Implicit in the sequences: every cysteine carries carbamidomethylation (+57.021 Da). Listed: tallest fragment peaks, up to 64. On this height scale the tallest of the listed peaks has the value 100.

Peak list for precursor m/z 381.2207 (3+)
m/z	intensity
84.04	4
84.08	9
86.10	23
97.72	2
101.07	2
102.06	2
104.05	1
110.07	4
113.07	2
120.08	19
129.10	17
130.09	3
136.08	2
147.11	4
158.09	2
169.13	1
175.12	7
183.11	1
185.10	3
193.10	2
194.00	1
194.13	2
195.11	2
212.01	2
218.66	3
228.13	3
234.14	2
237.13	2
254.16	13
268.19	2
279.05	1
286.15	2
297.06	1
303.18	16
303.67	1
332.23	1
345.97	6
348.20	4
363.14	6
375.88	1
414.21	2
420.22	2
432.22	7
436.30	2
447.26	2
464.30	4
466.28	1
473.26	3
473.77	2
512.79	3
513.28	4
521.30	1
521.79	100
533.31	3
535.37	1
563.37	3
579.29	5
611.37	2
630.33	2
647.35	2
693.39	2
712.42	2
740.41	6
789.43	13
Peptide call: VPRPIFEQR, almost certain
Modifications: none; Calculated monoisotopic mass: 1140.6404 Da; Error: -0.1 ppm; Share of listed intensity explained: 70%; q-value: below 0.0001; Precursor neutral mass: 1140.640 Da; Order not shown by the fragments: P4-I5
Marked peaks: Imm-E-H2O 84.04, Imm-L/I 86.10, Imm-Q 101.07, Imm-E 102.06, Imm-F 120.08, y1-NH3 158.09, a2 169.13, y1 175.12, internal PR 254.16, y2-NH3 286.15, y2 303.18, y8^3 348.20, y3-H2O 414.21, y3 432.22, internal PRPI 464.30, y7^2 473.26, y8-H2O^2 512.79, y8-NH3^2 513.28, y8^2 521.79, a5 535.37, b5 563.37, y4 579.29, internal PRPIF 611.37, internal PRPIFE 740.41, y6 789.43

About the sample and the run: Source organism: Staphylococcus aureus. Sample details: material: cytoplasmic proteins; method: label-free nanoLC-MS/MS. The proteins underwent trypsin digestion.